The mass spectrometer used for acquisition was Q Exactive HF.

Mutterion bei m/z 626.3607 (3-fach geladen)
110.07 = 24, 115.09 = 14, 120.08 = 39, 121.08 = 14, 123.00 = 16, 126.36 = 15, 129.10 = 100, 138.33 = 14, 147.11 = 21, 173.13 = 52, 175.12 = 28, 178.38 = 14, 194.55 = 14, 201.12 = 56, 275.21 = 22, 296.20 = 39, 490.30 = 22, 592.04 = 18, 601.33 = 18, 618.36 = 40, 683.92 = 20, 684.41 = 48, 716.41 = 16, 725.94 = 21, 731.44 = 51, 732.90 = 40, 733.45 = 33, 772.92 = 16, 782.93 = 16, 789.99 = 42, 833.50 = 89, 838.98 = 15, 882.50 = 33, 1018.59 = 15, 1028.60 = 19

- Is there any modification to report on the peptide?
  Yes, it bears phosphorylation on S7.

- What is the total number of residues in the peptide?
  Length: 17 residues.

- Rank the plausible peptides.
  LSLVIRS(+79.97)PSLLQSGAKK
Confidence: 90%
Close rivals: LSLVIRSPS(+79.97)LLQSGAKK, probability 5%
Localization is not certain.

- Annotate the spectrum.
  129.10: y1-H2O, 147.11: y1, 173.13: a2, 201.12: b2, 275.21: y2, 296.20: b3-H2O, 490.30: y5, 601.33: y6-NH3, 618.36: y6, 683.92: y13-H3PO4++, 731.44: y7, 732.90: y13++, 733.45: y14-H3PO4++, 789.99: y15-H3PO4++, 833.50: y16-H3PO4++, 838.98: y15++, 882.50: y16++, 1028.60: y10

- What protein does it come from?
  Myb-binding protein 1A (MYBBP1A, Q9BQG0), residues 1302 to 1318.